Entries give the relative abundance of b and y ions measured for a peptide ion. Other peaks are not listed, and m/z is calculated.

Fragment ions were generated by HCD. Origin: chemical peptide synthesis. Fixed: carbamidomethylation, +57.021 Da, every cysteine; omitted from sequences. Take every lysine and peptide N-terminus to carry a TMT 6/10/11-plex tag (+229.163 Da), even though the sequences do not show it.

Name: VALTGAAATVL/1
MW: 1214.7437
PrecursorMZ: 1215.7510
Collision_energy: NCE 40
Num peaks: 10
231.170 1 y2
329.239 76 b1
400.276 100 b2
513.360 42 b3
614.407 21 b4
671.429 37 b5
742.466 31 b6
813.503 17 b7
884.540 7 b8
985.588 1 b9

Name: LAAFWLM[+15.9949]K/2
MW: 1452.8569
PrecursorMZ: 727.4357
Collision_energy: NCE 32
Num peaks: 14
343.254 100 b1
376.276 45 y1
414.291 78 b2
485.328 82 b3
523.311 31 y2
632.397 92 b4
636.395 28 y3
818.476 57 b5
822.474 37 y4
931.560 61 b6
969.543 30 y5
1040.580 34 y6
1078.596 11 b7
1111.617 44 y7

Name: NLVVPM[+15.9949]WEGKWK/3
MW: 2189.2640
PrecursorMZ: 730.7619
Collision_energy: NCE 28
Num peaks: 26
344.213 35 b1
376.276 22 y1
457.297 49 b2
460.310 5 y3²⁺
488.821 37 y4²⁺
553.342 8 y5²⁺
556.366 90 b3
562.355 20 y2
646.382 14 y6²⁺
655.434 100 b4
752.487 1 b5
768.426 30 y8²⁺
814.965 4 b10²⁺
817.960 8 y9²⁺
867.494 4 y10²⁺
899.522 3 b6
908.005 3 b11²⁺
919.613 4 y3
924.036 3 y11²⁺
976.634 20 y4
1085.602 1 b7
1105.677 10 y5
1214.644 2 b8
1291.756 6 y6
1535.844 5 y8
1815.003 2 b11

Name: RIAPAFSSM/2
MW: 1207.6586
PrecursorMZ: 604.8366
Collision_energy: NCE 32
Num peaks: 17
150.058 41 y1
237.090 56 y2
324.122 10 y3
334.226 6 b4²⁺
369.745 25 b5²⁺
386.271 14 b1
443.279 54 b6²⁺
471.191 4 y4
486.795 100 b7²⁺
499.355 4 b2
530.311 71 b8²⁺
570.393 24 b3
639.281 18 y6
738.482 46 b5
885.551 48 b6
972.583 43 b7
1059.615 16 b8

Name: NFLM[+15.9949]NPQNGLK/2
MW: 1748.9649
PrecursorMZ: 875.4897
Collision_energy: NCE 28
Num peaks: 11
344.213 40 b1
376.276 70 y1
491.282 50 b2
546.381 30 y3
604.366 60 b3
660.424 30 y4
751.401 20 b4
865.444 40 b5
885.536 100 y6
999.578 30 y7
1146.614 10 y8

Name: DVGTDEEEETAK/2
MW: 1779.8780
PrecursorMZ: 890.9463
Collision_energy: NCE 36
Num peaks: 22
345.197 100 b1
376.276 61 y1
444.266 39 b2
447.313 33 y2
501.287 17 b3
548.361 36 y3
602.335 11 b4
677.403 19 y4
717.362 58 b5
806.446 17 y5
846.404 17 b6
935.488 11 y6
975.447 14 b7
1064.531 19 y7
1104.489 11 b8
1179.558 6 y8
1233.532 8 b9
1280.605 3 y9
1334.580 6 b10
1337.627 11 y10
1405.617 3 b11
1436.695 6 y11

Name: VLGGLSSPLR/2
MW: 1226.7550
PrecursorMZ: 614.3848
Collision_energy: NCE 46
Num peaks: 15
175.119 100 y1
288.203 6 y2
329.239 79 b1
385.256 29 y3
442.323 36 b2
472.288 16 y4
499.344 24 b3
556.366 86 b4
559.320 6 y5
669.450 36 b5
729.425 7 y7
756.482 24 b6
786.447 23 y8
843.514 14 b7
899.531 37 y9

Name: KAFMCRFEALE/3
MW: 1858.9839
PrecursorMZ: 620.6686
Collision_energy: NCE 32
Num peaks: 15
148.060 86 y1
261.145 51 y2
294.218 61 b1²⁺
329.736 49 b2²⁺
403.270 53 b3²⁺
468.791 49 b4²⁺
548.806 16 b5²⁺
626.857 18 b6²⁺
764.912 86 b8²⁺
800.431 100 b9²⁺
856.973 39 b10²⁺
924.424 16 y7
1055.465 24 y8
1202.533 14 y9
1273.570 18 y10

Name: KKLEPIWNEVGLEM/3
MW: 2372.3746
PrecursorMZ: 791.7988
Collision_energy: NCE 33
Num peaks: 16
150.058 8 y1
279.101 10 y2
392.185 1 y3
449.206 2 y4
472.847 1 b2²⁺
529.389 2 b3²⁺
593.910 31 b4²⁺
698.978 44 b6²⁺
792.018 22 b7²⁺
849.039 35 b8²⁺
913.561 100 b9²⁺
963.095 35 b10²⁺
991.606 89 b11²⁺
1048.148 11 b12²⁺
1112.669 2 b13²⁺
1186.813 5 b4

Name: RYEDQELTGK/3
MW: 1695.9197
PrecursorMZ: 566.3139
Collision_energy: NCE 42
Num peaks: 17
193.639 5 b1²⁺
275.171 3 b2²⁺
339.692 15 b3²⁺
376.276 22 y1
386.271 4 b1
397.206 100 b4²⁺
433.297 50 y2
461.235 17 b5²⁺
525.756 33 b6²⁺
534.345 62 y3
582.298 4 b7²⁺
647.429 19 y4
678.377 4 b3
793.404 19 b4
921.463 5 b5
1050.505 9 b6
1163.589 1 b7